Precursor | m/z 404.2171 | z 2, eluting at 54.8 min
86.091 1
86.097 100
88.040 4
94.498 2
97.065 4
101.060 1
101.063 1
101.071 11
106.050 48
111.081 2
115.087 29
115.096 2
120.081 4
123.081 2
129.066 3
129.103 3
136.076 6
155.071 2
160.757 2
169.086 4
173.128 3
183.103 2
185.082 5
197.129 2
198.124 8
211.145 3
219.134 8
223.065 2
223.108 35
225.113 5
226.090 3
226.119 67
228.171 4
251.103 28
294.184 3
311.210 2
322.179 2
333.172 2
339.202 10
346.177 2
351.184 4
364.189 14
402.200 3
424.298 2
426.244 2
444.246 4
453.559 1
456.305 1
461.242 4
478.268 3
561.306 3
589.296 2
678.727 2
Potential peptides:
1) SYLPQIS	95%
Formula: C37H58N8O12
Precursor error: +2.8 ppm
Intensity explained: 76%
Cleavages seen: 5 of 6
Organism: Homo sapiens
Observed mass: 806.420 Da
Peak labels: imm. L/I = 86.097, y1-H2O = 88.040, imm. Q = 101.071, y1 = 106.050, imm. Y = 136.076, internal-PQ-CO = 198.124, internal-LP = 211.145, y2 = 219.134, a2 = 223.108, internal-PQ = 226.119, b2 = 251.103, internal-LPQ = 339.202, b3-H2O = 346.177, b3 = 364.189, y4 = 444.246, b4 = 461.242, a5 = 561.306, b5 = 589.296

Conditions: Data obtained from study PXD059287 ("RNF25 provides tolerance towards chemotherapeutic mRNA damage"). The sample was sourced from Homo sapiens. Recorded for this sample: strain: HAP1; material: cells; dose: 5 µM; time: 4 hours; extract: diGly (ubiquitin remnant) peptide enrichment. Proteins were digested with trypsin. Measured on Q Exactive Plus (HCD).